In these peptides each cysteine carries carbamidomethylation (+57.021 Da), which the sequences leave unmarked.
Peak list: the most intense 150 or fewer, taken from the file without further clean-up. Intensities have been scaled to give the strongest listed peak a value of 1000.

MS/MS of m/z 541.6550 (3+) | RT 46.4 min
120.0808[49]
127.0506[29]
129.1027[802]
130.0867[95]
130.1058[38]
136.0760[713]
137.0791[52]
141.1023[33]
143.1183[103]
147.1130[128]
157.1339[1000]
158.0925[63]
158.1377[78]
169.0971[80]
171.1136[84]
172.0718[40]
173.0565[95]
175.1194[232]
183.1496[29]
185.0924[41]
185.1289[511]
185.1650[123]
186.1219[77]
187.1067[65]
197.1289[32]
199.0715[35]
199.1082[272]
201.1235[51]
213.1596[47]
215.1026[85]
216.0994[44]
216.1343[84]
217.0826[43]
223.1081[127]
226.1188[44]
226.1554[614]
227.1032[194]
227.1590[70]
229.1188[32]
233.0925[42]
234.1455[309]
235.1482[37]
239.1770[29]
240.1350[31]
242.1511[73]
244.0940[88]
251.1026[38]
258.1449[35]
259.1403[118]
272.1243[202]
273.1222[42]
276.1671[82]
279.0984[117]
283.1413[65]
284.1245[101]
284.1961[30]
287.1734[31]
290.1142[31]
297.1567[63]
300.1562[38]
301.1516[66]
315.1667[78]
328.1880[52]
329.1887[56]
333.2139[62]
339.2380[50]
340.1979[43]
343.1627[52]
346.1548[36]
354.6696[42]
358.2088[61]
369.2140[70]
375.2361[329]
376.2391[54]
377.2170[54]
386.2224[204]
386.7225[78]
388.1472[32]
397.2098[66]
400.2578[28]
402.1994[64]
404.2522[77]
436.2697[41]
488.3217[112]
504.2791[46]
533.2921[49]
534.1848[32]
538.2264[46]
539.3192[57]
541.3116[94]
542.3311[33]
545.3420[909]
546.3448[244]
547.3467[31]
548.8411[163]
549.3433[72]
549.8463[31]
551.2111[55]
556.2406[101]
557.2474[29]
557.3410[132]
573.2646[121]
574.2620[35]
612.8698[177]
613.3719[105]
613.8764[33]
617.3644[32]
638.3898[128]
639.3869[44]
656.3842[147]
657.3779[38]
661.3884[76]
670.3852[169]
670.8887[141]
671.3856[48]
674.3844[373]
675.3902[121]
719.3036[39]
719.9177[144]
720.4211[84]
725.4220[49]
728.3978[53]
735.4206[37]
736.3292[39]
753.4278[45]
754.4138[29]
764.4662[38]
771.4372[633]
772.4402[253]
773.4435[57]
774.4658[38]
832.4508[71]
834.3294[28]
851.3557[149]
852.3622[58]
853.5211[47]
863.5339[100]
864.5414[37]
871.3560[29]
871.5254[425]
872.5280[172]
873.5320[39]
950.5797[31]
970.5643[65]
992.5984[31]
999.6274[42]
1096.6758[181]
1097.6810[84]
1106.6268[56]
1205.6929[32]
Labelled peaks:
- 147.1130: y1 +K
- 234.1455: y2 +S
- 333.2139: y3 +V
- 404.2522: y4 +A
- 533.2921: y5 +E
- 661.3884: y6 +K
- 871.5254: y8 +PL
- 436.2697: y8^2
- 999.6274: y9 +K
- 1096.6758: y10 +P
- 548.8411: y10^2
- 612.8698: y12^2 +GA
- 670.3852: y13^2 +D
- 719.9177: y14^2 +V
- 185.1289: b2 +AL
- 284.1961: b3 +V
- 129.1027: y1-18
- 130.0867: y1-17
- 216.1343: y2-18
- 258.1449: y5-18^2
- 853.5211: y8-18
- 832.4508: b9-17
- 157.1339: a2
- 226.1188: GAP internal
- 244.0940: DGA internal
- 272.1243: VDG internal
- 300.1562: EAV internal
- 328.1880: LVD internal
- 339.2380: KPL internal
- 343.1627: VDGA internal
- 539.3192: PLKEA internal
- 638.3898: PLKEAV internal
- 130.1058: y1-18 M+1
- 158.1377: a2 M+1
- 235.1482: y2 M+1
- 549.3433: y10^2 M+1
- 549.8463: y10^2 M+2
- 613.3719: y12^2 M+1
- 613.8764: y12^2 M+2
- 670.8887: y13^2 M+1
- 671.3856: y13^2 M+2
- 720.4211: y14^2 M+1
- 872.5280: y8 M+1
- 873.5320: y8 M+2
- 1097.6810: y10 M+1
Best match: ALVDGAPKPLKEAVSK - 0.99
Elemental formula: C73H127N19O22 | Calculated mass: 1621.9403 Da | Precursor mass error: +1.8 ppm | Matched intensity: 38% | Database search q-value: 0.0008 | Observed mass: 1621.943 Da

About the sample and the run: A chain-elongating enrichment culture dominated by Clostridium kluyveri was grown in batch bioreactors with ethanol as the only substrate (or with added acetate or butyrate) to test whether the catabolic stoichiometry shifts, for example to direct ethanol-to-hexanoate conversion. Whole-cell shotgun proteomics compared biomass from the inoculum with samples taken at the start of later metabolic phases of the ethanol-only batch, each injected in technical replicate. Digestion of the proteins employed trypsin. Fragmentation by HCD; spectra measured on Q Exactive.